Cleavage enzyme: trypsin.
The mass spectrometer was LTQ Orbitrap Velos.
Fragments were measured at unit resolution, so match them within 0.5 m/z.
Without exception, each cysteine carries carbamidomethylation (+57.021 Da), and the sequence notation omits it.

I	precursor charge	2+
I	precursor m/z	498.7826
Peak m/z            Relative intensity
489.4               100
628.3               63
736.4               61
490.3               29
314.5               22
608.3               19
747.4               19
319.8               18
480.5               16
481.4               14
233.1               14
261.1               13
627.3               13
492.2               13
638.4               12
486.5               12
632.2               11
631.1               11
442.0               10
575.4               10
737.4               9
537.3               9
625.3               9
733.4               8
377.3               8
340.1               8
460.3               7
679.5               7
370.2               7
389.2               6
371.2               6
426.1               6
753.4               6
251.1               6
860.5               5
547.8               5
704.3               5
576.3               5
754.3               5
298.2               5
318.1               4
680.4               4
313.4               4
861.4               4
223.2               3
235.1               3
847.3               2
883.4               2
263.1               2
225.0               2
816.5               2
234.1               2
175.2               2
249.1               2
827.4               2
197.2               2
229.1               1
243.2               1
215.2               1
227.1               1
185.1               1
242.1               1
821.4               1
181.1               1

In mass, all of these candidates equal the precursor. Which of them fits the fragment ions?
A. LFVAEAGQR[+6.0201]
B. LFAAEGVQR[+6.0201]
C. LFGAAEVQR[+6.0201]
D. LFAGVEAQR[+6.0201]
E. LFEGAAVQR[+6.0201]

Choose C, LFGAAEVQR[+6.0201].

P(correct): 99%
Fragment ions: 489.4 precursor-H2O^2, 736.4 y7, 608.3 y5, 233.1 a2, 261.1 b2, 737.4 y7 M+1, 537.3 y4, 340.1 y6^2, 460.3 b5, 679.5 y6, 389.2 b4, 318.1 b3, 883.4 y8, 816.5 b8, 181.1 y1